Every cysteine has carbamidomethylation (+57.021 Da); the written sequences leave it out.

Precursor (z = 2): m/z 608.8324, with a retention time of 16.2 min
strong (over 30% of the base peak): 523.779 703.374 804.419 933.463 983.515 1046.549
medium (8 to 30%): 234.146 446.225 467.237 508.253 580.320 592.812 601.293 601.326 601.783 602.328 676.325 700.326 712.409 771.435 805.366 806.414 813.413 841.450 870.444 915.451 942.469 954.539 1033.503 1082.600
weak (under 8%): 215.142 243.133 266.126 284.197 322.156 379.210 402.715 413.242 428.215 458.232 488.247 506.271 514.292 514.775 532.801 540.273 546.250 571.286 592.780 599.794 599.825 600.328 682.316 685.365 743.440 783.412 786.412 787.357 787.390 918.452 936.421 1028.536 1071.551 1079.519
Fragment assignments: 234.146 y2, 446.225 y4, 602.328 y5, 703.374 y6, 804.419 y7, 402.715 y7 2+, 933.463 y8, 467.237 y8 2+, 1046.549 y9, 523.779 y9 2+, 580.320 y10 2+, 284.197 b3, 413.242 b4, 514.292 b5, 771.435 b7, 983.515 b9, 428.215 y4-H2O, 685.365 y6-H2O, 786.412 y7-H2O, 787.390 y7-NH3, 915.451 y8-H2O, 458.232 y8-H2O 2+, 1028.536 y9-H2O, 514.775 y9-H2O 2+, 743.440 a7, 599.825 parent-H2O 2+, 243.133 internal IE, 488.247 internal ETTR, 600.328 parent-H2O 2+ M+1
Sequence: GIIETTRPDSK
Confidence: firm
Mods: none | Monoisotopic mass: 1215.6459 Da | Precursor error: +3.6 ppm | Backbone bonds with an ion: 8 of 10 | Measured neutral mass: 1215.650 Da | Stretches of unproven order: P8-D9, S10-K11

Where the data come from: The analysed material came from Adineta vaga. Sample details: material: whole animal soluble protein extract. Proteins were cut into peptides with trypsin. These spectra were measured on timsTOF Pro.